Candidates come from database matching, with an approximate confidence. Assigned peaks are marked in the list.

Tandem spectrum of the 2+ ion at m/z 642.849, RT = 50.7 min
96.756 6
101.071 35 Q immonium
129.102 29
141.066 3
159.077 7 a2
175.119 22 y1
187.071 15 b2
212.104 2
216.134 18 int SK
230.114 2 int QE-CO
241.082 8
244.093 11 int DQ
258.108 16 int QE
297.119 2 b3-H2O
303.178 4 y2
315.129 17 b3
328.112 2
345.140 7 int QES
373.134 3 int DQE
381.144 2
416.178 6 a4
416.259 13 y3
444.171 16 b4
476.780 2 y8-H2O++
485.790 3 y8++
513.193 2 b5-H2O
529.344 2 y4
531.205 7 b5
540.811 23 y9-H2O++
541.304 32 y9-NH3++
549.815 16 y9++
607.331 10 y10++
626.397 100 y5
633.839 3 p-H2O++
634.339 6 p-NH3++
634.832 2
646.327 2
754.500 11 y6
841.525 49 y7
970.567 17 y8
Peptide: ADQESKPILQR, secure, 99%
Modified residues: none; Formula: C54H93N17O19; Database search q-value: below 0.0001

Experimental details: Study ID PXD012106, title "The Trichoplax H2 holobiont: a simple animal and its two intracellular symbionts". The sample was taken from Trichoplax sp. H2. Sample conditions: material: whole animals. Protease for the digest: trypsin. The mass spectrometer used was Q Exactive, with HCD as the fragmentation method.